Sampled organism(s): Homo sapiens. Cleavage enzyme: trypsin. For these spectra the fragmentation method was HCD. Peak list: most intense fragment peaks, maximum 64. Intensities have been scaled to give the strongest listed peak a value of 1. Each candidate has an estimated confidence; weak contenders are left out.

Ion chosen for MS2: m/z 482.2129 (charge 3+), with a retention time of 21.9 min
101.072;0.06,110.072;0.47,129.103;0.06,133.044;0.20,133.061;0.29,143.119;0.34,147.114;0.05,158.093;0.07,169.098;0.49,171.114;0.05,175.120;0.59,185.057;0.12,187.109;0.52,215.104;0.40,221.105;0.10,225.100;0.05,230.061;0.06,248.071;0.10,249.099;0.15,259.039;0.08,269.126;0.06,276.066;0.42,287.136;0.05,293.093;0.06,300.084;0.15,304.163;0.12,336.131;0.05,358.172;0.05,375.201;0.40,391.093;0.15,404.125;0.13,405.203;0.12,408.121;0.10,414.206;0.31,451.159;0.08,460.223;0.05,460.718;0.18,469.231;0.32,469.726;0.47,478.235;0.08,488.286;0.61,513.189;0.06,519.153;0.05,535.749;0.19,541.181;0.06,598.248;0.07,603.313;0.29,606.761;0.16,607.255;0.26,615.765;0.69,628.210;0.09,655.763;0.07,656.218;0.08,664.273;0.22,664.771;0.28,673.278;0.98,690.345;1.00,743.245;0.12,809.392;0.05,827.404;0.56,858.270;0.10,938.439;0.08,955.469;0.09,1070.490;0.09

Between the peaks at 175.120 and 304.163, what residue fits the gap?
Subtraction gives 129.043, which matches the residue mass of glutamine (Q) with deamidation (129.043).

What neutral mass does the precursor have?
1443.617 Da [(m/z − 1.00728) × 3].

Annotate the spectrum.
175.120 is y1 +R; 304.163 is y2 +Q(deam); 375.201 is y3 +A; 488.286 is y4 +I; 603.313 is y5 +D; 690.345 is y6 +S; 827.404 is y7 +H; 414.206 is y7²⁺; 955.469 is y8 +Q; 478.235 is y8²⁺; 1070.490 is y9 +D; 535.749 is y9²⁺; 615.765 is y10²⁺ +C(cam); 673.278 is y11²⁺ +D; 215.104 is b2 +VD; 158.093 is y1-NH3; 287.136 is y2-NH3; 358.172 is y3-NH3; 809.392 is y7-H2O; 405.203 is y7-H2O²⁺; 938.439 is y8-NH3; 469.231 is y8-H2O²⁺; 469.726 is y8-NH3²⁺; 606.761 is y10-H2O²⁺; 607.255 is y10-NH3²⁺; 664.273 is y11-H2O²⁺; 664.771 is y11-NH3²⁺; 187.109 is a2; 225.100 is internal HS; 248.071 is internal DC(cam)-CO; 276.066 is internal DC(cam); 391.093 is internal DC(cam)D; 404.125 is internal C(cam)DQ; 519.153 is internal DC(cam)DQ; 541.181 is internal C(cam)DQH; 101.072 is Q immonium; 110.072 is H immonium; 133.044 is C(cam) immonium

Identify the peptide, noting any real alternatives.
VDC(cam)DQHSDIAQ(deam)R (confident)

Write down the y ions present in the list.
y1, y2, y3, y4, y5, y6, y7, y8, y9, y10 and y11.

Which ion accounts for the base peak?
Ion: y6. m/z: 690.345. Corresponds to the last 6 residues (SDIAQR), charge 1+.

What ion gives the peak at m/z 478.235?
m/z 478.235 is due to y8²⁺, that is, the last 8 residues (QHSDIAQR), charge 2+.

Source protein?
Endoplasmic reticulum resident protein 44 (ERP44, Q9BS26), residues 90 to 101.